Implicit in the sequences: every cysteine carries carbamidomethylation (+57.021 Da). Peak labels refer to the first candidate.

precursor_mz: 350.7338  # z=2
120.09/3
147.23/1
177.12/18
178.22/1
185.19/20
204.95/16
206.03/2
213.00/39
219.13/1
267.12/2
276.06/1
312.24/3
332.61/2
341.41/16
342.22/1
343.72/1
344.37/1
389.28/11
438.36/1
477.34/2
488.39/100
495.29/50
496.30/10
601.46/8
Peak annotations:
| m/z | ion |
|---|---|
| 389.28 | y4 |
| 488.39 | y5 +V |
| 601.46 | y6 +L |
| 213.00 | b2 +VL |
| 312.24 | b3 +V |
| 185.19 | a2 |
| 341.41 | prec-H2O^2 |
Suggested sequence: VLVILGS - weak; VLVLLGS - weak
Leucine and isoleucine cannot be told apart here.
Precursor neutral mass: 699.453 Da

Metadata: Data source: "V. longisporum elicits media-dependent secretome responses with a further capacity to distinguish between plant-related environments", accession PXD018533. In terms of species, the sample is from Verticillium longisporum. The sample: strain: Vl43; material: culture supernatant (exoproteome); medium: simulated xylem medium; time: 4 days in test medium after 4 days pre-culture. Digestion enzyme: trypsin. MS/MS on LTQ Orbitrap Velos, fragmentation by CID. Fragments were measured at unit resolution, so match them within 0.5 m/z.